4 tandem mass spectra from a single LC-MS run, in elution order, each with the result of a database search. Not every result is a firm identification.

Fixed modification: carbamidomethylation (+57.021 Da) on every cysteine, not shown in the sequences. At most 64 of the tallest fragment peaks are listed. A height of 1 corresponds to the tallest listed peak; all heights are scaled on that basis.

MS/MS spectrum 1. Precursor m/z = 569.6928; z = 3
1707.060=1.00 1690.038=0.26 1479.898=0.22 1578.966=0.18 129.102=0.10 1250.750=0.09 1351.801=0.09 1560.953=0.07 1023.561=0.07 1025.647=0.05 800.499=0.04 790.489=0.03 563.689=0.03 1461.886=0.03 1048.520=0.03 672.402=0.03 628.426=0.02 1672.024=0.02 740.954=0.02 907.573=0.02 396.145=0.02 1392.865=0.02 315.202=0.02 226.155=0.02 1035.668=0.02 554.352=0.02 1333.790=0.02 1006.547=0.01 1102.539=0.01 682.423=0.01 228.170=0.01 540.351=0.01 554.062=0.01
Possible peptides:
* KVKTPQPKKAAKSPAK	high
Mods: none
Precursor error: -0.1 ppm
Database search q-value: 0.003
Protein's organism: Homo sapiens
Measured neutral mass: 1706.057 Da
Marked peaks: y_1-H2O 129.102, b_2 228.170, y_3 315.202, p-H2O+++ 563.689, y_7 672.402, b_6 682.423, y_8 800.499, b_8 907.573, y_10 1025.647, b_9 1035.668, y_12 1250.750, y_13-H2O 1333.790, y_13 1351.801, b_13 1392.865, y_14-H2O 1461.886, y_14 1479.898, b_15 1560.953, y_15 1578.966, p 1707.060

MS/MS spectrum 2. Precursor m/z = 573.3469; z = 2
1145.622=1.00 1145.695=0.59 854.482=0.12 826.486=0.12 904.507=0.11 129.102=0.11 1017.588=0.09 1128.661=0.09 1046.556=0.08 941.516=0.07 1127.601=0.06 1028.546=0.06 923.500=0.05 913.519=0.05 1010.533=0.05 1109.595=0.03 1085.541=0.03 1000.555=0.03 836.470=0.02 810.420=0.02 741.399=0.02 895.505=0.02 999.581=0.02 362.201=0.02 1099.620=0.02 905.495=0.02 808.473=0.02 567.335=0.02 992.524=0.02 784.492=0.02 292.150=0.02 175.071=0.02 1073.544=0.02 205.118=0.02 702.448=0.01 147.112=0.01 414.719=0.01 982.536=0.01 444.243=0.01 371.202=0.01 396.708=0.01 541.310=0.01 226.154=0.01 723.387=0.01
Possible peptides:
* KISDKVISQK	fairly high
Mods: none
Precursor error: -2.0 ppm
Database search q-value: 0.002
Protein's organism: Homo sapiens
Measured neutral mass: 1144.679 Da
Marked peaks: y_1-H2O 129.102, y_1 147.112, y_3 362.201, b_4 444.243, y_6 702.448, b_7 784.492, y_8 904.507, b_9 999.581, y_9-NH3 1000.555, y_9 1017.588

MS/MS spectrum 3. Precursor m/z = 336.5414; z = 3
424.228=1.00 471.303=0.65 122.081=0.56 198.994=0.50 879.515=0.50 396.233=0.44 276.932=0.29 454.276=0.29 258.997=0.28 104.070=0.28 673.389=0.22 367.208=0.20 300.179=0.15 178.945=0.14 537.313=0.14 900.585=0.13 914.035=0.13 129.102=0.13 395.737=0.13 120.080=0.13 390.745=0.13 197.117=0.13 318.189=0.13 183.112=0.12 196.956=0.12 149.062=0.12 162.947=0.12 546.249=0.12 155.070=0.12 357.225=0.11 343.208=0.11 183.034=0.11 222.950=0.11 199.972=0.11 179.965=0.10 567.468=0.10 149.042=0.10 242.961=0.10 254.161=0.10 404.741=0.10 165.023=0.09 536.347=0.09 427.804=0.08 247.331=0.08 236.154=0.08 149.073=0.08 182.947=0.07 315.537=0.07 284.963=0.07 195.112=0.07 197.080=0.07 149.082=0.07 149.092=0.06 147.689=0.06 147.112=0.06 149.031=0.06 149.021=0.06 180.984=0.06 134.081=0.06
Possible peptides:
* [Gln->pyro-Glu]-QVRGLPRAK	fairly high
Mods: cyclisation to pyroglutamate on the N-terminus
Precursor error: -1.2 ppm
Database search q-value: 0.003
Protein's organism: Homo sapiens
Measured neutral mass: 1006.602 Da
Marked peaks: y_1-H2O 129.102, y_1 147.112, a_2 183.112, y_4++ 236.154, y_3-NH3 357.225, b_3 367.208, y_7-NH3++ 390.745, b_7++ 395.737, a_4 396.233, b_4 424.228, y_4-NH3 454.276, y_4 471.303, b_5 537.313

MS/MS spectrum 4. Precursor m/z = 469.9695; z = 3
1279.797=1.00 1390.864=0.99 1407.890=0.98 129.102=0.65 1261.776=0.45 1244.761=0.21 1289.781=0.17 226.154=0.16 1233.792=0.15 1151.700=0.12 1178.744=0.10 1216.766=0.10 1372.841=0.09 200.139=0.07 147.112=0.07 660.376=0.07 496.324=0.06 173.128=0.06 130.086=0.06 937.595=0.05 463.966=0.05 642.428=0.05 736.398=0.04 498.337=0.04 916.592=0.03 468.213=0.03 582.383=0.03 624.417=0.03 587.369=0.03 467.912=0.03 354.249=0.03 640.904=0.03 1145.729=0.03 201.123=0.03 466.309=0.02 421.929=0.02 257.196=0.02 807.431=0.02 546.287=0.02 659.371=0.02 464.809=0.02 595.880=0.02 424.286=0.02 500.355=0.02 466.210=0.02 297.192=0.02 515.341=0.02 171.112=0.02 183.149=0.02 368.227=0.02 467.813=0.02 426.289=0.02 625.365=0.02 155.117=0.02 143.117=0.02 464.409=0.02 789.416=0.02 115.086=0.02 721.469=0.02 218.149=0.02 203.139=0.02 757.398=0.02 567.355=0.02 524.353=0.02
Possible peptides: none found
Measured neutral mass: 1406.887 Da

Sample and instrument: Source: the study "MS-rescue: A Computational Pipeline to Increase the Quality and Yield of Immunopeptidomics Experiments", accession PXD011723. This one is from Homo sapiens. Immunopeptidomics of the Jurkat T-cell leukemia line, in which HLA class I peptides were isolated after cell lysis with different detergents at concentrations above or below their critical micelle concentration. The data serve to test a computational pipeline that refines peptide-spectrum assignment using the HLA allele binding specificities of the cell line. Detergent lysis, W6/32 anti-HLA class I immunoprecipitation, acid elution, reversed-phase prefractionation pooled into two fractions (odd/even), nano-UPLC-MS/MS on Orbitrap Fusion Lumos, unspecific cleavage, label-free. There was no protease digestion in this experiment. Instrument = Orbitrap Fusion Lumos.